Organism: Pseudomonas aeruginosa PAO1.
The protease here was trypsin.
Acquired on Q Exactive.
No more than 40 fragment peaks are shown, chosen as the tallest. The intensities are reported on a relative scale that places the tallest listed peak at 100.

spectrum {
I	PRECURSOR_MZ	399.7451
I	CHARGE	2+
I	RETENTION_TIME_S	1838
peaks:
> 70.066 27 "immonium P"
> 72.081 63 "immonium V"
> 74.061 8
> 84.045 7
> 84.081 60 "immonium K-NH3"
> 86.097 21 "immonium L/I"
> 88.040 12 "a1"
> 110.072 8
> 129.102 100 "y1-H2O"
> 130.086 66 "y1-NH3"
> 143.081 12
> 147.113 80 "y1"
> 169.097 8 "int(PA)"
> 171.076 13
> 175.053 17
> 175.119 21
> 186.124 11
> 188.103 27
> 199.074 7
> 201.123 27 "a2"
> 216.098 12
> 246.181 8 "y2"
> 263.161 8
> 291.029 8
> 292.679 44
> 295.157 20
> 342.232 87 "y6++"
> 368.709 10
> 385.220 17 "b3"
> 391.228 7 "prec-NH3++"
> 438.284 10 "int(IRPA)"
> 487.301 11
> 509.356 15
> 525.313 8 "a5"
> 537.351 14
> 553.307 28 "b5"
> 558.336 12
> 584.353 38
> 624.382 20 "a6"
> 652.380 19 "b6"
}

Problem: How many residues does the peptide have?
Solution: 7 residues.

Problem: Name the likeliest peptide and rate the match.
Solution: DIRPAVK - highly likely, 95%

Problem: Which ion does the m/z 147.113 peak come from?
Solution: The signal at m/z 147.113 is annotated y1: the last residue (K), charge 1+.

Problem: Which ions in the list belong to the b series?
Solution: b3, b5 and b6.

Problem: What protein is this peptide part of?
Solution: DNA-directed RNA polymerase subunit beta' (rpoC, Q9HWC9), residues 1073 to 1079.